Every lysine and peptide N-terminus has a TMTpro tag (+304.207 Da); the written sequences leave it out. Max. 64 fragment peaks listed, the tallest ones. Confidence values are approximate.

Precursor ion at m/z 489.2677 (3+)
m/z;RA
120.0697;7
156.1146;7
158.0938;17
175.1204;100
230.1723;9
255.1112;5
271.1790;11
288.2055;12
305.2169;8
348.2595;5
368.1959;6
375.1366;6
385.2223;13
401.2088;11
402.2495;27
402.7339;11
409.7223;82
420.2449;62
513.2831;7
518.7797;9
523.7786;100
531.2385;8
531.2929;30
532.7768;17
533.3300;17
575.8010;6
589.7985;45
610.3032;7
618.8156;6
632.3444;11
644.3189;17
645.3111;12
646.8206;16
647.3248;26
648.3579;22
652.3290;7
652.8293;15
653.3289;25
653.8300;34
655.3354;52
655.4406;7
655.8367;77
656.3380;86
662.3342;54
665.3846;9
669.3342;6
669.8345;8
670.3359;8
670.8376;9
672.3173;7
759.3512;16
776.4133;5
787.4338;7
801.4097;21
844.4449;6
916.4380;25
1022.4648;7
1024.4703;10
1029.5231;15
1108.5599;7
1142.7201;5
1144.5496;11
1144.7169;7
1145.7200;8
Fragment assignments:
ion	m/z
y1	175.1204
y2	288.2055
y3	402.2495
y4	531.2929
y5	662.3342
y6²⁺	409.7223
y8²⁺	523.7786
b1	420.2449
b2	533.3300
b3	648.3579
b4²⁺	402.7339
b6²⁺	532.7768
b7²⁺	589.7985
y1-NH3	158.0938
y2-NH3	271.1790
y3-NH3	385.2223
y4-H2O	513.2831
y5-H2O	644.3189
y5-NH3	645.3111
y6-NH3	801.4097
y6-NH3²⁺	401.2088
y7-NH3	916.4380
y8-NH3	1029.5231
b4-NH3	787.4338
MEN internal	375.1366
RMEN internal	531.2385
intact tag	305.2169
Likeliest peptide: DLDRMENIR (prob. 99%)
Formula: C54[13C]7H105N17[15N]2O20S
Calculated mass: 1464.7680 Da
Backbone bonds with an ion: 8 of 8
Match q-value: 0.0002
Measured neutral mass: 1464.781 Da
Residues the ladder does not order: none

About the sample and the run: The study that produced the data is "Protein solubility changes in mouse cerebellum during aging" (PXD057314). The biological material was derived from Mus musculus. Sample details: run type: fraction series; material: cerebellum; fraction: 42. Peptides were produced with trypsin as the protease. Mass spectrometer Orbitrap Exploris 480, fragmentation HCD.